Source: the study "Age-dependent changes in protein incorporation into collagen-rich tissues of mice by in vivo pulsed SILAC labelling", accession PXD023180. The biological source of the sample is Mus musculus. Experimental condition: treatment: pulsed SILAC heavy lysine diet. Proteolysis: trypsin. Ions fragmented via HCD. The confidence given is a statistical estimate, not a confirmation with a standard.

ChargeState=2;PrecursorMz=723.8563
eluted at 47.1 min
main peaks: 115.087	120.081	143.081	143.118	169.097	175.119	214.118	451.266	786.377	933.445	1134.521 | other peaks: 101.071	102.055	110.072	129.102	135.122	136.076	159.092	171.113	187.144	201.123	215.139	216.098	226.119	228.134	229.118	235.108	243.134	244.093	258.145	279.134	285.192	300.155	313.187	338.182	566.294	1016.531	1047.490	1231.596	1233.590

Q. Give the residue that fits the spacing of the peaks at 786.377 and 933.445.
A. A difference of 147.068 is observed; it matches phenylalanine (F), residue mass 147.068.

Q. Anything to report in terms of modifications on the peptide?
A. No, none to report.

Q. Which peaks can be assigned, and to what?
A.
  115.087 a_2
  120.081 Imm-F
  136.076 Imm-Y
  143.081 b_2
  143.118 internal-AV-CO
  171.113 internal-AV
  175.119 y_1
  201.123 internal-DL-CO
  214.118 b_3
  229.118 internal-DL
  258.145 internal-AVS
  285.192 a_4
  313.187 b_4
  338.182 y_2
  451.266 y_3
  566.294 y_4
  786.377 y_6
  933.445 y_7
  1047.490 y_8
  1134.521 y_9
  1233.590 y_10

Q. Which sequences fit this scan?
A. AAAVSNFGYDLYR (prob. 99%)